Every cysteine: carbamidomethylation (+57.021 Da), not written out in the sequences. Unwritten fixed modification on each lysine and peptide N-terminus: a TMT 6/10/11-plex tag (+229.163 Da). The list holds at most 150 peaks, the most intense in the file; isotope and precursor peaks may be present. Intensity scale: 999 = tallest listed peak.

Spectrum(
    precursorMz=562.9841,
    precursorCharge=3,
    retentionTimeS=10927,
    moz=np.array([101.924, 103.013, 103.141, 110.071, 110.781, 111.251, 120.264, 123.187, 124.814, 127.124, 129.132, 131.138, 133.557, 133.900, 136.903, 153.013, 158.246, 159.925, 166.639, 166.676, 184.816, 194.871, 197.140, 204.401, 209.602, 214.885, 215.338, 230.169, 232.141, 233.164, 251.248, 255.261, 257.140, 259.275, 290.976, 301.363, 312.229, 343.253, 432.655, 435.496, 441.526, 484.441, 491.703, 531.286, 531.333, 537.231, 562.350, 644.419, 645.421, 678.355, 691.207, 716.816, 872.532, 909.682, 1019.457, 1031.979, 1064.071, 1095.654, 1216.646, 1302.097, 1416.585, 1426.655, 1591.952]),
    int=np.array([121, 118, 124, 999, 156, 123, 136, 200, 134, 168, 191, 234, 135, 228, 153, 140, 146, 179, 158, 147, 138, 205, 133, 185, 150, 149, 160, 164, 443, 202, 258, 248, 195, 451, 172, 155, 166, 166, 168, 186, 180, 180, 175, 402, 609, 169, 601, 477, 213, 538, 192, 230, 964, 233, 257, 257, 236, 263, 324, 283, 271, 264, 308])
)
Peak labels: 232.141 y2; 209.602 y4++; 531.286 y5; 678.355 y6; 343.253 b1; 531.333 b3; 644.419 b4; 872.532 b6; 257.140 y5-H2O++; 110.071 imm H; 230.169 intact tag; 127.124 reporter; 129.132 reporter; 131.138 reporter; 645.421 b4 iso1
Candidate: LTSILDHFIADGR [almost certain, 99%]
Formula: C73[13C]4H124N19[15N]O22
Monoisotopic mass: 1685.9304 Da
Precursor error: +0.1 ppm
Share of listed intensity explained: 38%
Backbone bonds with an ion: 8 of 12
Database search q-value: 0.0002
From protein: alkaline phosphatase (MGAL_10B047509, A0A8B6DXD6)
Neutral mass: 1685.930 Da
Stretches of unproven order: T2-S3, L5-D6, A10-D11, G12-R13

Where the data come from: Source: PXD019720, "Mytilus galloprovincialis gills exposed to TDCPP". The sample derives from Mytilus galloprovincialis. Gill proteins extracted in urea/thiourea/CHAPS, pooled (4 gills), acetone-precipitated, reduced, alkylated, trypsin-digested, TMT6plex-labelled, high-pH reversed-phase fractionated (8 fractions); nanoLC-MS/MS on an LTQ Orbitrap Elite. Sample details: run type: fraction series; material: gills; mixed conditions: control, solvent control (acetone) and TDCPP 10 µg/L at 7 and 28 days; extract: high pH reversed-phase peptide fraction; fraction: fraction 7. Proteins were digested with trypsin. The mass spectrometer used for acquisition was LTQ Orbitrap Elite.